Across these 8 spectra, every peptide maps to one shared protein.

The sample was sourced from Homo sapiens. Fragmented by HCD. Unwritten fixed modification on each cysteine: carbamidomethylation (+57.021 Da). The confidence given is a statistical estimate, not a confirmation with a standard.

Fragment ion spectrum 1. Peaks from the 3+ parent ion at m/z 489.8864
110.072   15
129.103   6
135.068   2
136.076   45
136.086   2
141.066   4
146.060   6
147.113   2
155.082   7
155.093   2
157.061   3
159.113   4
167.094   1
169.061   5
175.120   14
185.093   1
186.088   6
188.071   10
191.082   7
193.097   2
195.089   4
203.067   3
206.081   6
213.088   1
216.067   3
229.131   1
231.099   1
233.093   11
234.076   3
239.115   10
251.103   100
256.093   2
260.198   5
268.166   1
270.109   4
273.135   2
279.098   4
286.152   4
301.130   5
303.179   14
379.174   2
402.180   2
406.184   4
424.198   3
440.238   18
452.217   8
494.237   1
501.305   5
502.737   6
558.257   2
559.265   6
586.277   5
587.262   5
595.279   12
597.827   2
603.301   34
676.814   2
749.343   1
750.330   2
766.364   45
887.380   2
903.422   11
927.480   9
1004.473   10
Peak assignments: y1 +R 175.120, y2 +Q 303.179, y3 +H 440.238, y4 +Y 603.301, y5 +Y 766.364, y6 +H 903.422, y6(2+) 452.217, y7 +T 1004.473, y7(2+) 502.737, y9(2+) +GQ 595.279, y10(2+) +Y 676.814, b2 +DY 279.098, y2-NH3 286.152, y4-NH3 586.277, y5-NH3 749.343, y8-NH3(2+) 558.257, a2 251.103, internal GQ 186.088, internal TH 239.115, internal HY-CO 273.135, internal HY 301.130, internal THY 402.180, internal GQTH 424.198, H immonium 110.072, Y immonium 136.076
Candidate: DYGQTHYYHQR
Confidence: 0.99
Other contenders: none close

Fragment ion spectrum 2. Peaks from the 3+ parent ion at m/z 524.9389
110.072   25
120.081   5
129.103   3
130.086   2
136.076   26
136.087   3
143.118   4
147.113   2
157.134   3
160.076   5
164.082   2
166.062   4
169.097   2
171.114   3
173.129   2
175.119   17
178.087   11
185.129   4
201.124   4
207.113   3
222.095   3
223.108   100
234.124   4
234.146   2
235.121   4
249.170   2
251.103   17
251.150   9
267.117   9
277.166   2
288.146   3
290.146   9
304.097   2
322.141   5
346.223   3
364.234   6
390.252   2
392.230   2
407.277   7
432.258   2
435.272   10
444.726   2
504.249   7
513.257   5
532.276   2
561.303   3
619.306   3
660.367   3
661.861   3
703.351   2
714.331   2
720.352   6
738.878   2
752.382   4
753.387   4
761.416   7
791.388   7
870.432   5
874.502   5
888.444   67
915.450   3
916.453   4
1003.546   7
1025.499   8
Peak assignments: y1 +R 175.119, y2 +D 290.146, y4 +LE 532.276, y5 +S 619.306, y6 +T 720.352, y7 +A 791.388, y8 +P 888.444, y8(2+) 444.726, y9 +H 1025.499, y9(2+) 513.257, y12(2+) +ALI 661.861, b2 +SY 251.103, b3 +A 322.141, y8-H2O 870.432, y9-H2O(2+) 504.249, a2 223.108, internal AL-CO 157.134, internal PA 169.097, internal SL-CO 173.129, internal AL 185.129, internal SL 201.124, internal HP 235.121, internal IH 251.150, internal LIH 364.234, internal ALIH 435.272, H immonium 110.072, Y immonium 136.076
Candidate: SYALIHPATSLEDR
Confidence: 0.99
Other contenders: none close

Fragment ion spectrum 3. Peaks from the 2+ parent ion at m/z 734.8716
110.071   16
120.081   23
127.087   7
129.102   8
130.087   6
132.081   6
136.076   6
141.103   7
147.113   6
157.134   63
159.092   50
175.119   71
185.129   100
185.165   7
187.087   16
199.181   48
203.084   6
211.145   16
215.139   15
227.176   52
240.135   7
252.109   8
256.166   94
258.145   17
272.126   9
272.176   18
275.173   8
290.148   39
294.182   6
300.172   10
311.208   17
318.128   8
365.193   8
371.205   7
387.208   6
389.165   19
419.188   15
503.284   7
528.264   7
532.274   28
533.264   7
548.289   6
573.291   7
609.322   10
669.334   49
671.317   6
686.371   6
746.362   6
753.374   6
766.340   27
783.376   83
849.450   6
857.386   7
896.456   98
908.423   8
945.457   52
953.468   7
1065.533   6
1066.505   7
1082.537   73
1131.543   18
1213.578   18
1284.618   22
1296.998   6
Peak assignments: y1 +R 175.119, y2 +D 290.148, y3 +E 419.188, y4 +L 532.274, y5 +H 669.334, y6 +N 783.376, y7 +L 896.456, y8 +W 1082.537, y9 +M 1213.578, y10 +A 1284.618, b2 +AL 185.129, b3 +A 256.166, b4 +M 387.208, b5 +W 573.291, b6 +L 686.371, y6-NH3 766.340, y8-NH3(2+) 533.264, a2 157.134, internal AM 203.084, internal NH 252.109, internal WL-CO 272.176, internal WL 300.172, internal MW 318.128, internal LNH 365.193, internal AMW 389.165, H immonium 110.071, W immonium 159.092
Candidate: ALAMWLNHLEDR
Confidence: 0.99
Other contenders: none close

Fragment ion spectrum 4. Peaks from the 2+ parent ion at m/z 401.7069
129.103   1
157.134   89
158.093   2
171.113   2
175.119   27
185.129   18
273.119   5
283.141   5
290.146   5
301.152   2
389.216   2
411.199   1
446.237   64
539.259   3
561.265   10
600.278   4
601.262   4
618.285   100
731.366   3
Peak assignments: y1 +R 175.119, y2 +D 290.146, y3 +V 389.216, y4 +G 446.237, y5 +D 561.265, y6 +G 618.285, y7 +L 731.366, b2 +AL 185.129, y1-NH3 158.093, y2-NH3 273.119, y6-H2O 600.278, y6-NH3 601.262, a2 157.134, internal LG 171.113
Candidate: ALGDGVDR
Confidence: 0.99
Other contenders: none close

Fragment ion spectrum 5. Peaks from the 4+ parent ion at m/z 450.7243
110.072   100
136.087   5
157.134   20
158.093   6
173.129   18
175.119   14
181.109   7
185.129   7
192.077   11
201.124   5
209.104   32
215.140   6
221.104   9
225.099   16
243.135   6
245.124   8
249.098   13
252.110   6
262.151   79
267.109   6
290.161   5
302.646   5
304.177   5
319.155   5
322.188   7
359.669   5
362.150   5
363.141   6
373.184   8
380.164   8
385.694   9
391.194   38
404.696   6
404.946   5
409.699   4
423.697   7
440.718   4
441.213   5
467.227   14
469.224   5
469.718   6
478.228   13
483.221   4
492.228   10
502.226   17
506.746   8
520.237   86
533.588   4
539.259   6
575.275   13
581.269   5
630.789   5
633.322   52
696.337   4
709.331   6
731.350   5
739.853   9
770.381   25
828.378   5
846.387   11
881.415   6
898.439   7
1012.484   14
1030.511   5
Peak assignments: y1 +R 175.119, y2 +S 262.151, y3 +E 391.194, y4 +E 520.237, y5 +I 633.322, y6 +H 770.381, y6(2+) 385.694, y7 +Q 898.439, y8 +N 1012.484, y8(2+) 506.746, y9(2+) +H 575.275, y11(2+) +IE 696.337, y12(2+) +S 739.853, y13(3+) +H 539.259, y13(4+) 404.696, b2 +LA 185.129, b3 +H 322.188, b9 1030.511, y1-NH3 158.093, y2-NH3 245.124, y3-H2O 373.184, y4-H2O 502.226, y4-NH3(2+) 252.110, y7-NH3 881.415, y7-H2O(2+) 440.718, y7-NH3(2+) 441.213, y10-H2O(2+) 630.789, b3-H2O 304.177, a2 157.134, internal SI-CO 173.129, internal AH-CO 181.109, internal SI 201.124, internal AH 209.104, internal IE-CO 215.140, internal HS 225.099, internal IE 243.135, internal EH-H2O 249.098, internal EH 267.109, internal HSIE 467.227, H immonium 110.072, y13(4+) M+1 404.946
Candidate: LAHSIEHNQHIEESR
Confidence: 0.99
Other contenders: none close

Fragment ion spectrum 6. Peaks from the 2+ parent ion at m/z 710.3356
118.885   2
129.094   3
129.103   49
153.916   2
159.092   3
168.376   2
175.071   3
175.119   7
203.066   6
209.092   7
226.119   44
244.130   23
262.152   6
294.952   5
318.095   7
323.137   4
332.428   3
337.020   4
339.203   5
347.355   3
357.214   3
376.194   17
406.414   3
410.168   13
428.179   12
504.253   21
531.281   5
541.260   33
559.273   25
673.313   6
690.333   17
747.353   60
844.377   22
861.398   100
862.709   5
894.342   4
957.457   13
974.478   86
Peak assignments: y1 +R 175.119, y2 +S 262.152, y3 +N 376.194, y4 +Q 504.253, y5 +W 690.333, y6 +G 747.353, y7 +N 861.398, y8 +L 974.478, b2 +SD 203.066, b3 +D 318.095, b5 +KL 559.273, b6 +N 673.313, y7-NH3 844.377, y8-NH3 957.457, b4-H2O 428.179, b5-H2O 541.260, a2 175.071, a5 531.281, internal DK 244.130, internal DKL 357.214, W immonium 159.092
Candidate: SDDKLNGWQNSR
Confidence: 0.99
Other contenders: none close

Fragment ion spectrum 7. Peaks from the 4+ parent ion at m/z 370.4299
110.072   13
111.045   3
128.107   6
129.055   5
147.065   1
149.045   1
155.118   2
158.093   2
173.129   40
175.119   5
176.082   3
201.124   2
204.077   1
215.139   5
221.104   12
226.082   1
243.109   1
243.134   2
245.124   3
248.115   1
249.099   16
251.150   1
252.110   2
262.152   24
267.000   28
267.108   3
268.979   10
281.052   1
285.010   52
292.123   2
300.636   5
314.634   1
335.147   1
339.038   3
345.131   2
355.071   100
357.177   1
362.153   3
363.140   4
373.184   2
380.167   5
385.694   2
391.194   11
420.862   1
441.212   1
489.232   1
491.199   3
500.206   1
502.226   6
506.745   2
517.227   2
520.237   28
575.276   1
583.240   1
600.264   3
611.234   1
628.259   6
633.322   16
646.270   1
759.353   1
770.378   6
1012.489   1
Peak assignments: y1 +R 175.119, y2 +S 262.152, y3 +E 391.194, y4 +E 520.237, y5 +I 633.322, y6 +H 770.378, y6(2+) 385.694, y8 +NQ 1012.489, y8(2+) 506.745, y9(2+) +H 575.276, b2 +SI 201.124, y1-NH3 158.093, y2-NH3 245.124, y3-H2O 373.184, y4-H2O 502.226, y4-NH3(2+) 252.110, y7-NH3(2+) 441.212, a2 173.129, internal HNQ 380.167, internal HNQH 517.227, H immonium 110.072
Candidate: SIEHNQHIEESR
Confidence: 0.99
Other contenders: none close

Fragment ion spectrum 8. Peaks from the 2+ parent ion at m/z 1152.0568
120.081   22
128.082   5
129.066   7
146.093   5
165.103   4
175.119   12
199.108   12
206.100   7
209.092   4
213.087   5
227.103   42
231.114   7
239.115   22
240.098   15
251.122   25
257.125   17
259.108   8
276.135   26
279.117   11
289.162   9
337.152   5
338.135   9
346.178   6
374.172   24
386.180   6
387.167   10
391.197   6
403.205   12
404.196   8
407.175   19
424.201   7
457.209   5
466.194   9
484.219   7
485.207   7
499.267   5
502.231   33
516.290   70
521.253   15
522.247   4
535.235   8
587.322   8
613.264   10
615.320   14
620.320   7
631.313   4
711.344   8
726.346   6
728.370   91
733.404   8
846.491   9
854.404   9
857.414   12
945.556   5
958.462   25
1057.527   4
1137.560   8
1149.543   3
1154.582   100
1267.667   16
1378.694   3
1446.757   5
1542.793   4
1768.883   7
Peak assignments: y1 +R 175.119, y2 +N 289.162, y3 +N 403.205, y4 +I 516.290, y5 +D 631.313, y6 +P 728.370, y7 +E 857.414, y8 +T 958.462, y9 +V 1057.527, y10 +P 1154.582, y11 +L 1267.667, y13 +FQ 1542.793, y15 +PE 1768.883, b2 +MF 279.117, b3 +Q 407.175, b4 +Q 535.235, b9 1149.543, y3-NH3 386.180, y4-NH3 499.267, y6-NH3 711.344, y10-NH3 1137.560, y12-NH3 1378.694, a2 251.122, internal PE-CO 199.108, internal PE-H2O 209.092, internal PD 213.087, internal PE 227.103, internal QQ 257.125, internal FQ 276.135, internal PEF 374.172, internal FQQ 404.196, internal DINN 457.209, internal QPEF 502.231, F immonium 120.081
Candidate: MFQQPEFQLPVTEPDINNR
Confidence: 0.99
Other contenders: none close

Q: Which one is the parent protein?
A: Protein Smaug homolog 1 (SAMD4A, Q9UPU9).

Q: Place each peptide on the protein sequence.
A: LAHSIEHNQHIEESR (109-123), SIEHNQHIEESR (112-123), SYALIHPATSLEDR (127-140), ALAMWLNHLEDR (142-153), DYGQTHYYHQR (170-180), SDDKLNGWQNSR (183-194), MFQQPEFQLPVTEPDINNR (677-695), ALGDGVDR (707-714).

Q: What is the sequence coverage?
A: Residues covered: 91; residues in the protein: 718; coverage: 13%.